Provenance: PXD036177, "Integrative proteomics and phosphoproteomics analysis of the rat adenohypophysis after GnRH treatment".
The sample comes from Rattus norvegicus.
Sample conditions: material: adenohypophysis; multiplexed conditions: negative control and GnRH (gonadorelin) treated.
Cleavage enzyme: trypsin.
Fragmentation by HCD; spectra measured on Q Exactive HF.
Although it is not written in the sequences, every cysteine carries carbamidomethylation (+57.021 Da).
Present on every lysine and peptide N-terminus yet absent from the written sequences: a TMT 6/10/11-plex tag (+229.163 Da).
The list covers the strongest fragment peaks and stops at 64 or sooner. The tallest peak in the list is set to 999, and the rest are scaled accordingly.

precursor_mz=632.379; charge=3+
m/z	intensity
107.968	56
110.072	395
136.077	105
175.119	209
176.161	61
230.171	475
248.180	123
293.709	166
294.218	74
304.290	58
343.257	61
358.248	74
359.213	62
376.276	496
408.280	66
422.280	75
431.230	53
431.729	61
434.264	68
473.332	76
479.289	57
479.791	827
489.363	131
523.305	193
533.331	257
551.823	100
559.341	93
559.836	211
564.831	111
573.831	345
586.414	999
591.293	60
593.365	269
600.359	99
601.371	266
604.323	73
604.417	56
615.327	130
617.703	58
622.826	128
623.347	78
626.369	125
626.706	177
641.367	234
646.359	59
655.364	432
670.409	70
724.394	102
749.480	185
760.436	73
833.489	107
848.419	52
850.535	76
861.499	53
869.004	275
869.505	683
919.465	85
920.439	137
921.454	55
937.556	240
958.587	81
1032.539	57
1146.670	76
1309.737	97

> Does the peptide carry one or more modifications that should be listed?
No reportable modification.

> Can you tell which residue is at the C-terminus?
It is lysine (K).

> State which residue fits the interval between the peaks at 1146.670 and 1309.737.
Difference 163.067, in line with tyrosine (Y) (residue mass 163.063).

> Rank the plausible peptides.
* KQQDSTYPIK	99%

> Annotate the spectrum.
376.276: y1 | 489.363: y2 | 586.414: y3 | 293.709: y3^2+ | 749.480: y4 | 850.535: y5 | 937.556: y6 | 294.218: b1^2+ | 358.248: b2^2+ | 422.280: b3^2+ | 958.587: b4 | 479.791: b4^2+ | 523.305: b5^2+ | 1146.670: b6 | 573.831: b6^2+ | 1309.737: b7 | 655.364: b7^2+ | 760.436: b9^2+ | 833.489: y5-NH3 | 564.831: b6-H2O^2+ | 646.359: b7-H2O^2+ | 626.369: p-H2O^3+ | 626.706: p-NH3^3+ | 136.077: immonium Y | 230.171: whole tag

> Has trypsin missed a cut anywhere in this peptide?
The missed-cleavage count is 1, with no cut after K1.

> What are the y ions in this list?
y1, y2, y3, y4, y5 and y6.

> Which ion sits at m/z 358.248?
The ion b2^2+ accounts for m/z 358.248: the first 2 residues (KQ), charge 2+.